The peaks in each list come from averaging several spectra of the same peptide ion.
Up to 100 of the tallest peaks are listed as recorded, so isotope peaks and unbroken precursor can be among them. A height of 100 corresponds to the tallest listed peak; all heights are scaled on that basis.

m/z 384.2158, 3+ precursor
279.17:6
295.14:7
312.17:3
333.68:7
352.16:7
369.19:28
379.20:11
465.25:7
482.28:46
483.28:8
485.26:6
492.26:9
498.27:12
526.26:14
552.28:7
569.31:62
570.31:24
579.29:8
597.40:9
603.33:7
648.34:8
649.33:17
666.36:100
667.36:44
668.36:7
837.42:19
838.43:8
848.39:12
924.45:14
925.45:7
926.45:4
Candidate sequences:
1) LISGNPSLGHR (confident)
Mods: none | Elemental formula: C49H83N17O15 | Matched intensity: 85% | Cleavages seen: 7 of 10 | Order not shown by the fragments: G4-N5, H10-R11
Annotated peaks: 312.17 y2, 369.19 y3, 482.28 y4, 569.31 y5, 666.36 y6, 333.68 y6^2+, 837.42 y8, 924.45 y9, 485.26 b5, 295.14 y2-NH3, 352.16 y3-NH3, 465.25 y4-NH3, 552.28 y5-NH3, 648.34 y6-H2O, 649.33 y6-NH3, 492.26 internal PSLGH, 483.28 y4 13C, 570.31 y5 13C, 667.36 y6 13C, 668.36 y6 13C2, 838.43 y8 13C, 925.45 y9 13C, 926.45 y9 13C2

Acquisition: The specimen is from Zea mays. Fragmentation: CID.